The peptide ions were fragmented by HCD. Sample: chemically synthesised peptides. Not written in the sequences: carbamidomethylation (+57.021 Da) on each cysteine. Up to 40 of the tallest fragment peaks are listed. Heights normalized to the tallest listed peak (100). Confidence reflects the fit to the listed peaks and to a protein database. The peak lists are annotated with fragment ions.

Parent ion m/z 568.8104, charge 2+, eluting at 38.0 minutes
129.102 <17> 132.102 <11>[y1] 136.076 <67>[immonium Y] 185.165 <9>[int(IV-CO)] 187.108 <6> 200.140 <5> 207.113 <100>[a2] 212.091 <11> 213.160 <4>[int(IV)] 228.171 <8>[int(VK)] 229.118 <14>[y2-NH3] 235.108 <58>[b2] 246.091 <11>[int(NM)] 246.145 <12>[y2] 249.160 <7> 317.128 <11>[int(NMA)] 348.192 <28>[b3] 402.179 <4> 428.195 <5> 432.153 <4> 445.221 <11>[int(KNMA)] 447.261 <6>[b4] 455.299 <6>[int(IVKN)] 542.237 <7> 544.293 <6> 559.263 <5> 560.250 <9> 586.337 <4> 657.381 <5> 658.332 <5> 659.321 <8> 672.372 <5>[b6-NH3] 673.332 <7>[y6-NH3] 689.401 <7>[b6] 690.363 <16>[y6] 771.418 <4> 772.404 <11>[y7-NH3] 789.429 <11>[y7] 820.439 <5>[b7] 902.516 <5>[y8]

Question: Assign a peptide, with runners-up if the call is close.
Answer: AYIVKNMANL (confident)

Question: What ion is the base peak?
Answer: The peak at m/z 207.113 is a2: the first 2 residues (AY), charge 1+, minus CO.